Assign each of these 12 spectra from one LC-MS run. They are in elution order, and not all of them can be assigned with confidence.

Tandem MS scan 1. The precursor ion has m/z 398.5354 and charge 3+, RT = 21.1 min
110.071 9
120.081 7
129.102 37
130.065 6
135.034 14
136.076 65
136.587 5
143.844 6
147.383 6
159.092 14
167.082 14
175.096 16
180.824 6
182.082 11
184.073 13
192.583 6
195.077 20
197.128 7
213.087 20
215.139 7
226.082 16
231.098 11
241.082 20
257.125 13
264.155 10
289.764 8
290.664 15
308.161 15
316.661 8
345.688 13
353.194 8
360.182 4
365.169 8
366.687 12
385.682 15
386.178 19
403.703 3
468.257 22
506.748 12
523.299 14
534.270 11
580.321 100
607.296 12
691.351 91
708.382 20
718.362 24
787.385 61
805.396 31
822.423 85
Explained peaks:
182.082 → y(1) +Y
523.299 → y(4) +GRK
580.321 → y(5) +G
290.664 → y(5)(2+)
708.382 → y(6) +Q
822.423 → y(7) +N
468.257 → y(8)(2+) +I
691.351 → y(6)-NH3
805.396 → y(7)-NH3
241.082 → b(2)-H2O
231.098 → a(2)
136.076 → immonium Y
Candidate peptides:
- EEINQGGRKY [confident]

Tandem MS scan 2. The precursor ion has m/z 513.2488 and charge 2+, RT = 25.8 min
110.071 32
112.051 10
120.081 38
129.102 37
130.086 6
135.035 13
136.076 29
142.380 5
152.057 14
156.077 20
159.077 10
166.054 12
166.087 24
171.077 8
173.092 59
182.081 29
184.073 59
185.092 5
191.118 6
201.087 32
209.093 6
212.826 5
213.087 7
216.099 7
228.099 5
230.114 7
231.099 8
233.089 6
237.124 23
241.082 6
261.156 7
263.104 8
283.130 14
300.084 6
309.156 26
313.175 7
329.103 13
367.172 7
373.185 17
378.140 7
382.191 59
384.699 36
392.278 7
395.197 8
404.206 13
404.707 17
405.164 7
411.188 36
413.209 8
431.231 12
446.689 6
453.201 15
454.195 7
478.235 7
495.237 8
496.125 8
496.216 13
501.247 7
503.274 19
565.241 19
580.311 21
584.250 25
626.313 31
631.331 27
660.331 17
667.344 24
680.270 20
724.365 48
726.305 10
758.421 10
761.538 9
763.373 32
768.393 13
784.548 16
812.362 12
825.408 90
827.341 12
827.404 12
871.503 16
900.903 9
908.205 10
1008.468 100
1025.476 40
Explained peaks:
166.087 → y(1) +F
237.124 → y(2) +A
395.197 → y(4) +TG
580.311 → y(6) +GK
667.344 → y(7) +S
724.365 → y(8) +G
825.408 → y(9) +T
413.209 → y(9)(2+)
201.087 → b(2) +AE
404.206 → y(9)-H2O(2+)
173.092 → a(2)
230.114 → TGA internal
120.081 → immonium F
Candidate peptides:
- AETGSGKTGAF [confident]

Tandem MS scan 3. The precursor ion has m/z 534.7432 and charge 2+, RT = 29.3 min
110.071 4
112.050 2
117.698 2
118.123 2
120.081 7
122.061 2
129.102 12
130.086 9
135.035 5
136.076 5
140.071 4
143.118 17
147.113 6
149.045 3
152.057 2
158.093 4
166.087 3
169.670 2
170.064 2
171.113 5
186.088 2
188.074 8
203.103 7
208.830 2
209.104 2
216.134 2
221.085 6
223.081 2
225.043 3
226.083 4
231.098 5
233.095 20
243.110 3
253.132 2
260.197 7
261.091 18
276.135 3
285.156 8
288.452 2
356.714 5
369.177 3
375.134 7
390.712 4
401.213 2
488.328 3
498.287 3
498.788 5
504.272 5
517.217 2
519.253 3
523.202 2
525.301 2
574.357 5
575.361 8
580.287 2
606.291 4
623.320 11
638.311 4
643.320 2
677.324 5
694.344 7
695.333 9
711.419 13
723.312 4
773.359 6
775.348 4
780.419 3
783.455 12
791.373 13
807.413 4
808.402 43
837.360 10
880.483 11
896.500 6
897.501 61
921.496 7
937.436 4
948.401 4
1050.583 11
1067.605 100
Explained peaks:
166.087 → y(1) +F
623.320 → y(5)
694.344 → y(6) +A
808.402 → y(7) +N
937.436 → y(8) +E
261.091 → b(2) +ME
375.134 → b(3) +N
775.348 → b(7)
276.135 → y(2)-H2O
519.253 → y(4)-NH3
606.291 → y(5)-NH3
677.324 → y(6)-NH3
791.373 → y(7)-NH3
233.095 → a(2)
401.213 → NASK internal
120.081 → immonium F
Candidate peptides:
- MENASKNQF [confident]
Likely co-fragmented peptide: AVNAHSNILK [z=2] - y(1) 147.113, b(2) 171.113, y(2) 260.197, b(3) 285.156, y(5) 574.357, b(6) 580.287, y(6) 711.419, b(8) 807.413, y(8) 896.500

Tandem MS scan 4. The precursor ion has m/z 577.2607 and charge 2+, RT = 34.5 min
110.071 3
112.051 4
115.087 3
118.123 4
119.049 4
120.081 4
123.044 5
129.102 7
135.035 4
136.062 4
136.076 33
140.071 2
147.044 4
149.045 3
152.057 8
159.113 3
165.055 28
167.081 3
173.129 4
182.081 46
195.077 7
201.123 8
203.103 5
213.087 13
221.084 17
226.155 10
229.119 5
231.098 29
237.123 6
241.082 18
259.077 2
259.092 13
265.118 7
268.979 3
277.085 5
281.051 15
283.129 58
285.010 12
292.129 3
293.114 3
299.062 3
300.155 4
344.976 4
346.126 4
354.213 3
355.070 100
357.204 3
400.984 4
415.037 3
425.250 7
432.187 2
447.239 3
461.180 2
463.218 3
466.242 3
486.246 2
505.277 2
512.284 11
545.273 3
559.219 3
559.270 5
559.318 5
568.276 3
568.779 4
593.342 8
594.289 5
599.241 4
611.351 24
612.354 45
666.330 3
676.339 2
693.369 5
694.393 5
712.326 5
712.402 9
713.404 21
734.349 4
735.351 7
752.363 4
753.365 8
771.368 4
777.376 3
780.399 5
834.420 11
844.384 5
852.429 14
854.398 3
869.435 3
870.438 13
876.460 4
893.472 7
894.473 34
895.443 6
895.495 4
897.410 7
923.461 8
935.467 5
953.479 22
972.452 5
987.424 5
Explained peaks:
182.081 → y(1) +Y
780.399 → y(6)
895.443 → y(7) +D
259.092 → b(2) +EE
844.384 → b(7)
972.452 → b(8) +Q
292.129 → y(2)-H2O
293.114 → y(2)-NH3
241.082 → b(2)-H2O
599.241 → b(5)-H2O
712.326 → b(6)-H2O
231.098 → a(2)
346.126 → a(3)
136.076 → immonium Y
Candidate peptides:
- EEDRSLNQY [likely]

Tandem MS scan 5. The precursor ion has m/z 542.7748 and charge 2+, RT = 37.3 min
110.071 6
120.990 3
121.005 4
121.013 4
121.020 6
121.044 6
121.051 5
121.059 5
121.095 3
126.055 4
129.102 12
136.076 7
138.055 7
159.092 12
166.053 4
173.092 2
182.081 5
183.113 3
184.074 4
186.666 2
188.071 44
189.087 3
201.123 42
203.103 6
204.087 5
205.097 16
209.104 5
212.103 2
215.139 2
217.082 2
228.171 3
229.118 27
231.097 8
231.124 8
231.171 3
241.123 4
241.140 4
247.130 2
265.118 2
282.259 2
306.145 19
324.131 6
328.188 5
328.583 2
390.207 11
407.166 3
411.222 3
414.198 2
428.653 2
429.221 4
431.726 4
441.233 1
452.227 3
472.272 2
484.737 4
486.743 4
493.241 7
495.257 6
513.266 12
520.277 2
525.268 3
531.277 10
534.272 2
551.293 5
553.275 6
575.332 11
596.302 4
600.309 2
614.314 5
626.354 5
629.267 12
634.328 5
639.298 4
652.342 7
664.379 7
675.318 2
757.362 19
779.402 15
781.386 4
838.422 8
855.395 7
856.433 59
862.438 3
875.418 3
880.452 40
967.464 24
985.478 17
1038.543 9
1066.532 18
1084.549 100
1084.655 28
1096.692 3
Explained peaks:
205.097 → y(1) +W
306.145 → y(2) +T
629.267 → y(5) +HAD
757.362 → y(6) +K
856.433 → y(7) +V
985.478 → y(8) +E
493.241 → y(8)(2+)
229.118 → b(2) +VE
328.188 → b(3) +V
664.379 → b(6) +KHA
779.402 → b(7) +D
390.207 → b(7)(2+)
880.452 → b(8) +T
838.422 → y(7)-H2O
967.464 → y(8)-H2O
575.332 → b(5)-H2O
862.438 → b(8)-H2O
431.726 → b(8)-H2O(2+)
201.123 → a(2)
1084.549 → precursor
189.087 → DT-CO internal
209.104 → HA internal
217.082 → DT internal
228.171 → VK internal
324.131 → HAD internal
452.227 → KHAD internal
110.071 → immonium H
159.092 → immonium W
Candidate peptides:
- VEVKHADTW [confident]

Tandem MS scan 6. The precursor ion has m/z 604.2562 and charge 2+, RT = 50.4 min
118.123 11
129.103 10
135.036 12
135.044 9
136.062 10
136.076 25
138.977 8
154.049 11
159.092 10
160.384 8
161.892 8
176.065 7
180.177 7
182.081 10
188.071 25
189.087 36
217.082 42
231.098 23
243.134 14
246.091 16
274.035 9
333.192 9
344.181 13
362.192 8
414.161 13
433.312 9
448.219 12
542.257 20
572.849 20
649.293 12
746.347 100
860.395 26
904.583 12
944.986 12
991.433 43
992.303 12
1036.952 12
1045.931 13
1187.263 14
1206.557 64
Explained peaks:
333.192 → y(2) +KW
448.219 → y(3) +D
649.293 → y(5) +SN
746.347 → y(6) +P
860.395 → y(7) +N
991.433 → y(8) +M
217.082 → b(2) +SE
189.087 → a(2)
414.161 → PSND internal
542.257 → PSNDK internal
159.092 → immonium W
Candidate peptides:
- SEMNPSNDKW [confident]

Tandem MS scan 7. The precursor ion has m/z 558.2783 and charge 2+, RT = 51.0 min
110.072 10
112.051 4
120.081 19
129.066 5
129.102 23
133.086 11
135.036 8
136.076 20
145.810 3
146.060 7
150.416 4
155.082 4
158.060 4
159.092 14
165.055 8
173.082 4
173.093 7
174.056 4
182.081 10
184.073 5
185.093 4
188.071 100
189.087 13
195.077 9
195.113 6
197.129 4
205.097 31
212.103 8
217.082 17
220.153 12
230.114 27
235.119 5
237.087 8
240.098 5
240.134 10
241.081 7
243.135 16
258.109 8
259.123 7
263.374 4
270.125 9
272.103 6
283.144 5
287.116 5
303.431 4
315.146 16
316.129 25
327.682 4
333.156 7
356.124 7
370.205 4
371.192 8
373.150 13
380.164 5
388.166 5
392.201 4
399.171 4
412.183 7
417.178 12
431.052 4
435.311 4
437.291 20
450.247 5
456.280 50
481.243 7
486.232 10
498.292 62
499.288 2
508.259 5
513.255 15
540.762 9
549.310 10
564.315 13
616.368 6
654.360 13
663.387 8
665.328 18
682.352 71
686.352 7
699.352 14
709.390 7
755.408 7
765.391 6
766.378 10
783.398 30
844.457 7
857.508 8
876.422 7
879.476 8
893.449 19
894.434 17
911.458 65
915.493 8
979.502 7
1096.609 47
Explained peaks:
205.097 → y(1) +W
333.156 → y(2) +Q
486.232 → b(5)
682.352 → b(7) +PV
783.398 → b(8) +T
392.201 → b(8)(2+)
911.458 → b(9) +Q
315.146 → y(2)-H2O
316.129 → y(2)-NH3
417.178 → y(3)-NH3
240.134 → b(2)-H2O
412.183 → b(4)-NH3
665.328 → b(7)-NH3
765.391 → b(8)-H2O
766.378 → b(8)-NH3
893.449 → b(9)-H2O
894.434 → b(9)-NH3
654.360 → a(7)
755.408 → a(8)
159.092 → immonium W
Candidate peptides:
- KEGNGPVTQW [probable]

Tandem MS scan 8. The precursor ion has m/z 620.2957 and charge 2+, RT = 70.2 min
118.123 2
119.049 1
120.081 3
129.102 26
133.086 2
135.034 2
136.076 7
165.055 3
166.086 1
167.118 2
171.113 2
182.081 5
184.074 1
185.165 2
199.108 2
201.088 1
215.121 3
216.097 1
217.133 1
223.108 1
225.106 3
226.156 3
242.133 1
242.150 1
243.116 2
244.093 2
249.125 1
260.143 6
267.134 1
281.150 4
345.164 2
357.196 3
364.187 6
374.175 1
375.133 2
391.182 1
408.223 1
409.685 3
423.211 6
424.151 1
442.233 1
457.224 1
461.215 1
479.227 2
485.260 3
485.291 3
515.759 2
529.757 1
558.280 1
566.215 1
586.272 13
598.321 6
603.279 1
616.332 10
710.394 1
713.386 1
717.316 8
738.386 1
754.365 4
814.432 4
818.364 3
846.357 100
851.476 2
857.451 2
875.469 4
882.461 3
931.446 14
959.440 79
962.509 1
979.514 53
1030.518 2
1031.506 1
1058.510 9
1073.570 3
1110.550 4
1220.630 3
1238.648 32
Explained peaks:
182.081 → y(1) +Y
281.150 → y(2) +V
423.211 → b(3) +REH
586.272 → b(4) +Y
717.316 → b(5) +M
846.357 → b(6) +E
959.440 → b(7) +L
1058.510 → b(8) +V
529.757 → b(8)(2+)
558.280 → a(4)
818.364 → a(6)
931.446 → a(7)
1030.518 → a(8)
374.175 → MEL internal
424.151 → YME internal
136.076 → immonium Y
Candidate peptides:
- REHYMELVY [confident]
Likely co-fragmented peptide: KMPKMKMPTF [z=2] - y(1) 166.086, b(2) 260.143, y(2) 267.134, b(3) 357.196, y(3) 364.187, b(4) 485.291, b(5) 616.332, y(6) 754.365, b(7) 875.469, y(7) 882.461, y(8) 979.514, b(9) 1073.570, y(9) 1110.550

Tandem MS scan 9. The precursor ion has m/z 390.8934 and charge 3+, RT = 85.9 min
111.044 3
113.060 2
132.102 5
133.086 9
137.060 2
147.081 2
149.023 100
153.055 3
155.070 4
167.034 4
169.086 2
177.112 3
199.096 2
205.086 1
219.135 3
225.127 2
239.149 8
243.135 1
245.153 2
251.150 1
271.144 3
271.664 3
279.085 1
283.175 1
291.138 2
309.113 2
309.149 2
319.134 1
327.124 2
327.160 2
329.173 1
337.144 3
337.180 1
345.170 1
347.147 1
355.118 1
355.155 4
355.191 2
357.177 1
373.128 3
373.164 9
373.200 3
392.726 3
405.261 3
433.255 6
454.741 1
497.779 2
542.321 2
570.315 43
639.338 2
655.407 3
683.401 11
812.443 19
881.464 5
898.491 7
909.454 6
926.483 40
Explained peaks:
132.102 → y(1) +L
433.255 → b(3) +RYI
570.315 → b(4) +H
683.401 → b(5) +L
812.443 → b(6) +E
926.483 → b(7) +N
909.454 → b(7)-NH3
454.741 → b(7)-H2O(2+)
405.261 → a(3)
542.321 → a(4)
655.407 → a(5)
898.491 → a(7)
357.177 → LEN internal
Candidate peptides:
- RYIHLENLL [confident]

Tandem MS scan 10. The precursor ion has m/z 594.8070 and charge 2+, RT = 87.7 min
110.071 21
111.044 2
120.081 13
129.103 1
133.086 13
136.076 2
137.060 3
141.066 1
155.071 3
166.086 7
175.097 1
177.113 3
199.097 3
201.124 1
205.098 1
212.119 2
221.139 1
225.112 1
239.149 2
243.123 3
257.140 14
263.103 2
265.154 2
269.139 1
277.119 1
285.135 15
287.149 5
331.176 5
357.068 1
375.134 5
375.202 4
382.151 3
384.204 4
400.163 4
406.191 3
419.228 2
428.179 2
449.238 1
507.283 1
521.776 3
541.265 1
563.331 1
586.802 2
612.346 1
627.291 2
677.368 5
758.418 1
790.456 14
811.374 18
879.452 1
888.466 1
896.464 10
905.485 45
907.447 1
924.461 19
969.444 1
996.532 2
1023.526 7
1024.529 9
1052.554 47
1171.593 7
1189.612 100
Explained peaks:
166.086 → y(1) +F
265.154 → y(2) +V
384.204 → b(3) +VFH
811.374 → b(7)
406.191 → b(7)(2+)
924.461 → b(8) +L
1023.526 → b(9) +V
896.464 → a(8)
428.179 → PSQD internal
541.265 → PSQDL internal
110.071 → immonium H
120.081 → immonium F
Candidate peptides:
- VFHPSQDLVF [probable]
Likely co-fragmented peptide: HFDLNLRQF [z=2] - b(2) 285.135, b(3) 400.163, y(4) 563.331, b(5) 627.291, y(5) 677.368, y(6) 790.456, y(7) 905.485, b(8) 1024.529, y(8) 1052.554

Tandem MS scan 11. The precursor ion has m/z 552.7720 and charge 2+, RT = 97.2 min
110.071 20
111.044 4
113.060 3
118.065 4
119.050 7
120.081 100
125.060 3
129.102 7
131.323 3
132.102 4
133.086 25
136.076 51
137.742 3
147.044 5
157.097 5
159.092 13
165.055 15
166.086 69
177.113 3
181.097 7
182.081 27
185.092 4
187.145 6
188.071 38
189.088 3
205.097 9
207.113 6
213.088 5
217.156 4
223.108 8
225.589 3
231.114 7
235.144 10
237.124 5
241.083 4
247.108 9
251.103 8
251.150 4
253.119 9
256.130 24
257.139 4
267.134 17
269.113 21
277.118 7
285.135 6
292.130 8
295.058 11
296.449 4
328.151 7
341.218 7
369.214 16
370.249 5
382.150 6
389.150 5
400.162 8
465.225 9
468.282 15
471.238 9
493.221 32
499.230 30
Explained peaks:
166.086 → y(1) +F
285.135 → b(2) +HF
400.162 → b(3) +D
499.230 → b(4) +V
277.118 → y(2)-H2O
382.150 → b(3)-H2O
257.139 → a(2)
471.238 → a(4)
328.151 → PTE internal
110.071 → immonium H
120.081 → immonium F
Candidate peptides:
- HFDVLPTEF [probable]

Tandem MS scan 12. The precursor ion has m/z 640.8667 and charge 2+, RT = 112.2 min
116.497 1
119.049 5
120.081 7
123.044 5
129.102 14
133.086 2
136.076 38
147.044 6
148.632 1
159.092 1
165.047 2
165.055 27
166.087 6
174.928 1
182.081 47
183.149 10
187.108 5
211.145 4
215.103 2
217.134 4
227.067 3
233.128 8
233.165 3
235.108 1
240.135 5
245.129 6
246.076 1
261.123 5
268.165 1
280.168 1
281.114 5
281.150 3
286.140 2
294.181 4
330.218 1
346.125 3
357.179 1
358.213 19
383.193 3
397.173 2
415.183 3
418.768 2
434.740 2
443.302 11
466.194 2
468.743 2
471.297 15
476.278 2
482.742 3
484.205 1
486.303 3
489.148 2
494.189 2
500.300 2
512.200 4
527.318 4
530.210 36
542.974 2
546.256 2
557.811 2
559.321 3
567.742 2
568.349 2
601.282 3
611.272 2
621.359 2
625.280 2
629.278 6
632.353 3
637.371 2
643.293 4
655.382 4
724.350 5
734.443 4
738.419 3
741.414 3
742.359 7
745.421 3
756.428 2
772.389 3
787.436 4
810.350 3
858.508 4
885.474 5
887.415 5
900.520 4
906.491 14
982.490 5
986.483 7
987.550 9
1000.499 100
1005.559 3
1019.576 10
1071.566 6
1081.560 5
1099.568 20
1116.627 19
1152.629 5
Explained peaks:
166.087 → y(1) +F
294.181 → y(2) +K
1005.559 → y(8)
1152.629 → y(9) +F
745.421 → b(6)
858.508 → b(7) +L
987.550 → b(8) +E
120.081 → immonium F
Candidate peptides:
- KFLENLLEKF [probable]
Likely co-fragmented peptide: LPFLPSTEDVY [z=2] - y(1) 182.081, b(2) 211.145, y(2) 281.150, b(3) 358.213, b(4) 471.297, b(5) 568.349, b(6) 655.382, b(7) 756.428, y(7) 810.350, b(8) 885.474, b(9) 1000.499, b(10) 1099.568

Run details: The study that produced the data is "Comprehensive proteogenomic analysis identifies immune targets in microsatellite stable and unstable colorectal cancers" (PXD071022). The sample was sourced from Homo sapiens. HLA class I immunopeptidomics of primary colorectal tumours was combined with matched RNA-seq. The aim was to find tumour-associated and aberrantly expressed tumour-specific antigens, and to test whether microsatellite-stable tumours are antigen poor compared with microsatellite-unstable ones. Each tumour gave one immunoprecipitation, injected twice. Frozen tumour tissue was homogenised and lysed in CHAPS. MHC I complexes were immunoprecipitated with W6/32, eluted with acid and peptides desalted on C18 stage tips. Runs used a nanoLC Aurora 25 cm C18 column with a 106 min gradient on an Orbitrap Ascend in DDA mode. Conditions of this sample: material: primary tumor tissue (sigmoid colon); clinical group: colon adenocarcinoma; extract: HLA class I peptides (W6/32 immunoprecipitation). Proteolytic digestion was not part of the sample preparation. MS/MS acquired on Orbitrap Ascend.